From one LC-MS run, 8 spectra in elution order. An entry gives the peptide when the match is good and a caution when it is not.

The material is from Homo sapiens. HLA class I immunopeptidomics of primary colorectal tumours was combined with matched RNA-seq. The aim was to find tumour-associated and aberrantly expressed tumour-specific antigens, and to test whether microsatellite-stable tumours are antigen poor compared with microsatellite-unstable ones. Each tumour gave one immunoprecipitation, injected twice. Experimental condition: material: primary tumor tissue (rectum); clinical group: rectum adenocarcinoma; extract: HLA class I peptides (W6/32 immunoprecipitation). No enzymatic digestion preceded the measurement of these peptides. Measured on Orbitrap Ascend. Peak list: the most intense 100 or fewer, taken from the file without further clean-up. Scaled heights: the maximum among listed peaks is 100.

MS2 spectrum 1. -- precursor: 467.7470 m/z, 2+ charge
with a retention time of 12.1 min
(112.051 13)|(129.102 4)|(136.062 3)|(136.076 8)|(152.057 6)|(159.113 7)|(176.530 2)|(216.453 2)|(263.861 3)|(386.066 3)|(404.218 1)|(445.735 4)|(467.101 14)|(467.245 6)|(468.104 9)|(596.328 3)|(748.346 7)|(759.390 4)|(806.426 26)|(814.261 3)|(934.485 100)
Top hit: no peptide assigned

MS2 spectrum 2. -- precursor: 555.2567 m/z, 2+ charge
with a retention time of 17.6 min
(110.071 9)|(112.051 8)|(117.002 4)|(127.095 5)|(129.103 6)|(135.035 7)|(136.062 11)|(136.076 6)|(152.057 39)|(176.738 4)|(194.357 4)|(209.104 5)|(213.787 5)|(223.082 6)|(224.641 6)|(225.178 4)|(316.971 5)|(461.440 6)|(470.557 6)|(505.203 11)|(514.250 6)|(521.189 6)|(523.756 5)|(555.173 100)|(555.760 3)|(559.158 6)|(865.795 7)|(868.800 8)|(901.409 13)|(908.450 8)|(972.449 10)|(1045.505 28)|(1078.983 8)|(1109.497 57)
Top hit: no reliable match

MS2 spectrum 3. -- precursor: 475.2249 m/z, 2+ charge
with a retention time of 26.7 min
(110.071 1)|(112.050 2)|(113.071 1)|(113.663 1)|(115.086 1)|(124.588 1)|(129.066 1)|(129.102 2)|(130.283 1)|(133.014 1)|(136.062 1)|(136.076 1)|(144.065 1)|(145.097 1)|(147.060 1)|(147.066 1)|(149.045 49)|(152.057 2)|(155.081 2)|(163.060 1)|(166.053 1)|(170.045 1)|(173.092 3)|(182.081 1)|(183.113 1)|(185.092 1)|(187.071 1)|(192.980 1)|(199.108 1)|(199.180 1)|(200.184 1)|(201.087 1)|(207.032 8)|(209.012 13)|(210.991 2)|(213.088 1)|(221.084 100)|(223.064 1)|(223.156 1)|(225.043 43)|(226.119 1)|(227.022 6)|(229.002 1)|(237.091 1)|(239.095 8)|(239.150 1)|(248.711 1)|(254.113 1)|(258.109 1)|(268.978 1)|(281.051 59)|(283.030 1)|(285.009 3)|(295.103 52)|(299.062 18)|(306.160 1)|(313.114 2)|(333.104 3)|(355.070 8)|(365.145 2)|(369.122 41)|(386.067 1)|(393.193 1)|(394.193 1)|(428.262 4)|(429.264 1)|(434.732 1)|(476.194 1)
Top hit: no confident match

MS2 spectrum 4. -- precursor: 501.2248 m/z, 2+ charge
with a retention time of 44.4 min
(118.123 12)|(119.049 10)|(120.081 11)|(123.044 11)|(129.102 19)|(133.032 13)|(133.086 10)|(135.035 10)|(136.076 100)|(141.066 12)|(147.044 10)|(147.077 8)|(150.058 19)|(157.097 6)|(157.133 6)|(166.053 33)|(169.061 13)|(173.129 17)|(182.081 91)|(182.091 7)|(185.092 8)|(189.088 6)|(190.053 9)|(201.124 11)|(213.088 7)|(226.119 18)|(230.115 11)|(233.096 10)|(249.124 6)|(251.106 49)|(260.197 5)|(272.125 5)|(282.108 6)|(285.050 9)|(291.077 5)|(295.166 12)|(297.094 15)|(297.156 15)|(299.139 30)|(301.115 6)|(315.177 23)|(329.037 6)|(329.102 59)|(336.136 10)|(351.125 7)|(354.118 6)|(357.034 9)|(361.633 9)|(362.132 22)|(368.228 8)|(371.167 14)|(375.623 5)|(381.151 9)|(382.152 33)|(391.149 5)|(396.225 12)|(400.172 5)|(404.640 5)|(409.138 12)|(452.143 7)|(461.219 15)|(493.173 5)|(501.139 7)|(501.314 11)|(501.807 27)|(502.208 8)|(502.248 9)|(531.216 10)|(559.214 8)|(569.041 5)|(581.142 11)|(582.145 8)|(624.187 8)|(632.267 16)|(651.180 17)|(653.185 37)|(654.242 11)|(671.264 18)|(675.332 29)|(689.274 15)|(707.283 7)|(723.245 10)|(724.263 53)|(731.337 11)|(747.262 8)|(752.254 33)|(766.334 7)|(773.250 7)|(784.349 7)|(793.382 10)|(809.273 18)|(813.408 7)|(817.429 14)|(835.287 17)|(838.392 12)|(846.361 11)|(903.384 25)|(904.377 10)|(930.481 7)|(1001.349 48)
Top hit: no reliable match

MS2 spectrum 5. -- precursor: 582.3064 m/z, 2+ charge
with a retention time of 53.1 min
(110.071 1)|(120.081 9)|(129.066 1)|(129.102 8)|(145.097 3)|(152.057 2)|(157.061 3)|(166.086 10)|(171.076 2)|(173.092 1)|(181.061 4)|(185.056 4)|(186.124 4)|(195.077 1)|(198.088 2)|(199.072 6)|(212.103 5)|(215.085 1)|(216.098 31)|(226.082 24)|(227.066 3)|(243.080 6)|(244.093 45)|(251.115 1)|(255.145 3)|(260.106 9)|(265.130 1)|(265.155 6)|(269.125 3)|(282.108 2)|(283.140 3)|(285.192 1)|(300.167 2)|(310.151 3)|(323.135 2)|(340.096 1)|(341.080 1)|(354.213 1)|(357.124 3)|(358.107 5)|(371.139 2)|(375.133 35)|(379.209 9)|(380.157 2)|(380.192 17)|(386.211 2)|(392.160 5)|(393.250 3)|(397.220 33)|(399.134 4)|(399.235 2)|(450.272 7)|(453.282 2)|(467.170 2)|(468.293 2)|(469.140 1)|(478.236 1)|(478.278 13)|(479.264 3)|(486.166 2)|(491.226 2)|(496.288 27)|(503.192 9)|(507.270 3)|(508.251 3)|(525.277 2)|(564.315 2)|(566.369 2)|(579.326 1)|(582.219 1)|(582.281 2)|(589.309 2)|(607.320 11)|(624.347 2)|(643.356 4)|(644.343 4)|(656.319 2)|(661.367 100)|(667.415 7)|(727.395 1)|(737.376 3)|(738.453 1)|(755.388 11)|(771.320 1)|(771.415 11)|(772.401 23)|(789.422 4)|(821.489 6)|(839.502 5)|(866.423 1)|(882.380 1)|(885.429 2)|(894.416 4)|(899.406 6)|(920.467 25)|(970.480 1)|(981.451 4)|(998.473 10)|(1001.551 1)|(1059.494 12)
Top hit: no peptide assigned
Some peaks fit a peptide that may have been co-isolated: NEMQPNGKVF (2+, m/z 582.28): 166.086: y1, 244.093: b2, 265.155: y2, 375.133: b3, 393.250: y3, 450.272: y4, 503.192: b4, 564.315: y5, 661.367: y6, 789.422: y7, 899.406: b8, 920.467: y8, 998.473: b9

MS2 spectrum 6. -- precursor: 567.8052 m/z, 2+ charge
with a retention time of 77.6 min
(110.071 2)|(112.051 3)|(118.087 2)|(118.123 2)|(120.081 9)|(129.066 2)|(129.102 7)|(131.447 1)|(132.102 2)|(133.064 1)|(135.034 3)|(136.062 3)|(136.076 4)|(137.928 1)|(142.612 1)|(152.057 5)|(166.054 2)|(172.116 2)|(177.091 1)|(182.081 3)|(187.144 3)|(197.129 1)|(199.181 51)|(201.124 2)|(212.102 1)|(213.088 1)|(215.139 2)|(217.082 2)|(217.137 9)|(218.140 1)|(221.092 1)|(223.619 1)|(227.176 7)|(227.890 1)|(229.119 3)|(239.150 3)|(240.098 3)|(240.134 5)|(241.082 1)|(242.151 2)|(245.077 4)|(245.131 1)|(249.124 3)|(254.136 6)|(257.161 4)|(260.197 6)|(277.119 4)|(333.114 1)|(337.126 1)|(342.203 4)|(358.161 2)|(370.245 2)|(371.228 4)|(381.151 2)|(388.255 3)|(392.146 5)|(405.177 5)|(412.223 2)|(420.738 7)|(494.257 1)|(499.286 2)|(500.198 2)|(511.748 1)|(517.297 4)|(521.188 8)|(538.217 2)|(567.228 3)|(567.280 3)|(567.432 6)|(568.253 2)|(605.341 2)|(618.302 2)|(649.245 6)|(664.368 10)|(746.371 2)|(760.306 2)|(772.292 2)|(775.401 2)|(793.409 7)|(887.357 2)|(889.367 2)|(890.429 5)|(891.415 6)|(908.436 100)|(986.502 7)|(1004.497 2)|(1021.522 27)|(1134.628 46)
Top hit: IIDEFEQKL [confident]
Matched intensity: 61%
Protein: Condensin complex subunit 1 (NCAPD2, Q15021)
Protein positions: 1281-1289
Stretches of unproven order: none
Peaks accounted for: 132.102: y1, 260.197: y2, 388.255: y3, 517.297: y4, 664.368: y5, 793.409: y6, 908.436: y7, 1021.522: y8, 227.176: b2, 342.203: b3, 370.245: y3-H2O, 371.228: y3-NH3, 499.286: y4-H2O, 775.401: y6-H2O, 890.429: y7-H2O, 891.415: y7-NH3, 1004.497: y8-NH3, 199.181: a2, 201.124: int(ID-CO), 217.082: int(DE-CO), 229.119: int(ID), 245.077: int(DE), 249.124: int(EF-CO), 257.161: int(QK), 277.119: int(EF), 358.161: int(IDE), 392.146: int(DEF), 405.177: int(FEQ), 521.188: int(DEFE), 120.081: imm(F)

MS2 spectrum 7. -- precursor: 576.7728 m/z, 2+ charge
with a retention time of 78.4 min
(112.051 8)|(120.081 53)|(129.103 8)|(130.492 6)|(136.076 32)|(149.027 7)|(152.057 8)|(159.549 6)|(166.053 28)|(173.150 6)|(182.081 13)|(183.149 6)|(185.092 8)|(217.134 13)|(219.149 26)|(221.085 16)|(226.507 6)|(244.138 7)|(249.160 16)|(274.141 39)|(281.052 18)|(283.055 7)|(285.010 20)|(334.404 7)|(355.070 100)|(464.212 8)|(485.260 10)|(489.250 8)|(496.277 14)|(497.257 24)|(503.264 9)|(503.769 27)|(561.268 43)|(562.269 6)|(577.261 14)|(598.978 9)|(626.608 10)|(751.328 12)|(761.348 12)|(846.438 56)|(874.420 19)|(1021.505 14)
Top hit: no reliable match

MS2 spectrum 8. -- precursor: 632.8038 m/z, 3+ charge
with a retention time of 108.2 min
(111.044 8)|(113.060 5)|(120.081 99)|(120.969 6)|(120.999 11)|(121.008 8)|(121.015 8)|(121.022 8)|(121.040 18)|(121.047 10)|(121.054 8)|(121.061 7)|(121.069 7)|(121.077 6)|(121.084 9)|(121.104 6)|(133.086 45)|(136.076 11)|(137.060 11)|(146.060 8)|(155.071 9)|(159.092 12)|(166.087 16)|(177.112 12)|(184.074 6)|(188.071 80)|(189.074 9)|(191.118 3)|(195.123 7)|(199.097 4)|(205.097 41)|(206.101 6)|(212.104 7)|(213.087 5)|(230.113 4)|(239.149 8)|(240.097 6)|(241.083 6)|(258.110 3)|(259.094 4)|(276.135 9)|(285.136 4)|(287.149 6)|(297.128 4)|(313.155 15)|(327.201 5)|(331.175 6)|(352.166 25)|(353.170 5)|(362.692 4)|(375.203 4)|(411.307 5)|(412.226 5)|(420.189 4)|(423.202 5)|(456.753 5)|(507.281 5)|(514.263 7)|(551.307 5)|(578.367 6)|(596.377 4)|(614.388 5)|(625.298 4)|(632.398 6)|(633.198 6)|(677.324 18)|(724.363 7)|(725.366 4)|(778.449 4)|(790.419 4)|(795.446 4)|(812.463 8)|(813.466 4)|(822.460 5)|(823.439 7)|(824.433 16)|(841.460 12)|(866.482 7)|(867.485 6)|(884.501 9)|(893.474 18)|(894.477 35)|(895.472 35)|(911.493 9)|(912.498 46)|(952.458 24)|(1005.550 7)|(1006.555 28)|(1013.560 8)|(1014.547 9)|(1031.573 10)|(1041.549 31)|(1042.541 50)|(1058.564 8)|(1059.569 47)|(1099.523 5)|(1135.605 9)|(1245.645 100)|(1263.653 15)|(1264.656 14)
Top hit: unassigned